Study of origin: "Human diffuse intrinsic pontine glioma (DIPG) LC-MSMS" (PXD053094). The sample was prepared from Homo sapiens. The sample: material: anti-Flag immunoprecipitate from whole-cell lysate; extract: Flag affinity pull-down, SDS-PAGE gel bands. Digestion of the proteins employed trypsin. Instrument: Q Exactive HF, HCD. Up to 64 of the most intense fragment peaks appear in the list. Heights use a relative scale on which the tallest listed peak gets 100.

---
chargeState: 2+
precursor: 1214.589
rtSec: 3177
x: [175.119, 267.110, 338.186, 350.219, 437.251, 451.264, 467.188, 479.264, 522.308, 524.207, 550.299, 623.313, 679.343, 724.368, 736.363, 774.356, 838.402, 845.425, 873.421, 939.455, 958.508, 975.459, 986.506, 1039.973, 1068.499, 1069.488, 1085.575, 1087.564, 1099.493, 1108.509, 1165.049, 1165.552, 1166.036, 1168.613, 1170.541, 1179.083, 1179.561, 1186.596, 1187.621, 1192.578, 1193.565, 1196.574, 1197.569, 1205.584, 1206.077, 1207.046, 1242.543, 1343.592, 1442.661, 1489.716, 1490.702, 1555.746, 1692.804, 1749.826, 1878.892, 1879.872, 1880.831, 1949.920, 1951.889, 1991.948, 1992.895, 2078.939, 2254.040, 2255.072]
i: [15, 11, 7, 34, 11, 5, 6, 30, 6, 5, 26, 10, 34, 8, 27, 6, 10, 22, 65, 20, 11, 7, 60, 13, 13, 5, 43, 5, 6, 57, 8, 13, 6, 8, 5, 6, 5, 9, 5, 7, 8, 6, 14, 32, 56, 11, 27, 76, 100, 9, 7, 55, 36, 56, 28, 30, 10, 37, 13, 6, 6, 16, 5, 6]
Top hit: VLHEAEGHIVTC[+71.0371]ETNTGEVYR, probability 90%
Formula: C103H162N30O36S | Cleavages seen: 19 of 20 | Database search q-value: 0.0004 | Protein: Small nuclear ribonucleoprotein Sm D3 (SNRPD3, P62318) | Taxon: Homo sapiens | Measured neutral mass: 2427.163 Da
Assignments:
1442.661: y12
1343.592: y11
873.421: b8
986.506: b9
1108.509: y19^2+
1749.826: y15
1206.077: parent-NH3^2+
1555.746: y13
1085.575: b10
1949.920: y17
1692.804: y14
679.343: b6
350.219: b3
1205.584: parent-H2O^2+
479.264: b4
736.363: b7
1242.543: y10
550.299: b5
845.425: a8
939.455: y8
2078.939: y18
175.119: y1
1165.552: y20^2+ 13C
1039.973: y18^2+
1068.499: y9
958.508: a9
437.251: y3
267.110: internal HE
838.402: y7
623.313: y5
1489.716: b13
1165.049: y20^2+
1168.613: b11-H2O
724.368: y6
975.459: y17^2+
338.186: y2
522.308: a5
467.188: internal HEAE
1099.493: y19-H2O^2+
2254.040: b20
451.264: a4